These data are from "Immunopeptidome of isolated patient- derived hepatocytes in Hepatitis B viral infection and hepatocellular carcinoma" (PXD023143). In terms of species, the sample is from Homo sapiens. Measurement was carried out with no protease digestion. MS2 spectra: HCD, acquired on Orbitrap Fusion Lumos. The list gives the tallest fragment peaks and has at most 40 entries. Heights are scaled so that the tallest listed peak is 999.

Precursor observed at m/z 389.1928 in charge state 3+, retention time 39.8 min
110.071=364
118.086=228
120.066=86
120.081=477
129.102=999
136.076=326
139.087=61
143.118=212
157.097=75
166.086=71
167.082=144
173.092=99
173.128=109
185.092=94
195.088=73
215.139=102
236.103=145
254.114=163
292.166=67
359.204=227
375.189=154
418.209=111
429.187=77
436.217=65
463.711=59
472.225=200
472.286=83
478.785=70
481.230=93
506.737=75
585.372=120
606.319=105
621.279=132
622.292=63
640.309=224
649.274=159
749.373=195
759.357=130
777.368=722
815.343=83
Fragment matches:
| m/z | ion |
|---|---|
| 110.071 | Imm-H |
| 118.086 | y1+ |
| 120.081 | Imm-F |
| 136.076 | Imm-Y |
| 157.097 | internal PS-CO |
| 167.082 | internal PS-H2O |
| 185.092 | internal PS |
| 195.088 | internal GH |
| 418.209 | b4-H2O+ |
| 429.187 | internal SFGH |
| 436.217 | b4+ |
| 472.225 | b9-H2O++ |
| 481.230 | b9++ |
| 622.292 | b6-H2O+ |
| 640.309 | b6+ |
| 749.373 | a7+ |
| 759.357 | b7-H2O+ |
| 777.368 | b7+ |
Candidate peptides:
- KGYSFGHPSSV (0.99)
Modified residues: none; Formula: C53H76N14O16; Mass error: +0.2 ppm; Matched intensity: 52%; Backbone bonds with an ion: 5 of 10; From protein: Carbamoyl-phosphate synthase [ammonia], mitochondrial (CPS1, P31327); Position in protein: 57-67; Taxon: Homo sapiens; Precursor neutral mass: 1164.557 Da